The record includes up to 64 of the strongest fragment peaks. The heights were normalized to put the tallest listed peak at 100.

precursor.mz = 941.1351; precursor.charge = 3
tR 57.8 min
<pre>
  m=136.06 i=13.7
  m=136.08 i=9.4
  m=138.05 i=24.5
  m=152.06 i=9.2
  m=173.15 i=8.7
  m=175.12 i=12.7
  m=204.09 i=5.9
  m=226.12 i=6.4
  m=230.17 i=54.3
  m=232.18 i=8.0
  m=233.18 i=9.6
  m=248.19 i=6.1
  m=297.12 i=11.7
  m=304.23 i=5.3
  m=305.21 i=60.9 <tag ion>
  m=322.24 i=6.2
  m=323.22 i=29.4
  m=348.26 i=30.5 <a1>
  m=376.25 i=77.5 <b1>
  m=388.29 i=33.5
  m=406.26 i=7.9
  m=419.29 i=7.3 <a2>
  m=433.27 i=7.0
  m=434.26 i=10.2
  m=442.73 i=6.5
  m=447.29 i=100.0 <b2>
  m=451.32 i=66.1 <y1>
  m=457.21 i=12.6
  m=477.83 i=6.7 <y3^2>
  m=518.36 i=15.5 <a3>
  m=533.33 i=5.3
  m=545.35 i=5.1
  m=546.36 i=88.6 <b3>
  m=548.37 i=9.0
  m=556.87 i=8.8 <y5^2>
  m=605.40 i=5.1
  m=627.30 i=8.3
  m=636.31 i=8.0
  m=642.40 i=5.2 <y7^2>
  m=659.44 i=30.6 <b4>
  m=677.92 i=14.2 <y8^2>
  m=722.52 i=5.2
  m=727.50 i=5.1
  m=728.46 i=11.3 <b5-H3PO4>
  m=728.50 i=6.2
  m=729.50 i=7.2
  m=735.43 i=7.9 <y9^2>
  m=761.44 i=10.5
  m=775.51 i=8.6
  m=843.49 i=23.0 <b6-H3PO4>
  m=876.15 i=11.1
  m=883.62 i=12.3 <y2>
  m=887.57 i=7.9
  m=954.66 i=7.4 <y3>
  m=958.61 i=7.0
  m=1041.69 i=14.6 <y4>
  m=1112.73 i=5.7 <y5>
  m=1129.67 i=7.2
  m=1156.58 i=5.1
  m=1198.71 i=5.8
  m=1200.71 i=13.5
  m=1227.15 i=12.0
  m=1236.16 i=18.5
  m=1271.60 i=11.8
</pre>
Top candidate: [TMTpro]-AAVLS[Phospho]DS[Phospho]EDDAGNASAK[TMTpro]K[TMTpro]
Chance of being right: 0.99
PTMs: a TMTpro tag on the N-terminus, phosphorylation on S5, phosphorylation on S7, a TMTpro tag on K17 and a TMTpro tag on K18 | Calculated mass: 2820.3765 Da | Precursor mass error: +2.5 ppm | Backbone bonds with an ion: 12 of 17 | Protein: Protein IWS1 homolog (Iws1, Q8C1D8) | Position in protein: 339-356 | Taxon: Mus musculus | Order taken from the database: S5-D9, G12-N13

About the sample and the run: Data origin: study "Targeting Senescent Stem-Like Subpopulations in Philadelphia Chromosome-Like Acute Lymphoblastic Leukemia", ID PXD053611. The sample was taken from Mus musculus. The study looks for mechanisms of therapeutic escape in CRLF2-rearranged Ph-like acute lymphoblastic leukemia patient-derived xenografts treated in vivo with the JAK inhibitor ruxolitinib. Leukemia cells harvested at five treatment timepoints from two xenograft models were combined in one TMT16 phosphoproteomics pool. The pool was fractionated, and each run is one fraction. Sample details: run type: fraction series; material: leukemia cells from xenograft; health: CRLF2-rearranged Ph-like B-cell acute lymphoblastic leukemia; treatment: ruxolitinib in vivo; extract: TiO2 phosphopeptide enrichment; mixed channels: ruxolitinib 0, 3, 7, 28, 56 days in two xenograft models; fraction: 16. Protease used: trypsin. Precursors were fragmented using HCD; instrument: Q Exactive HF.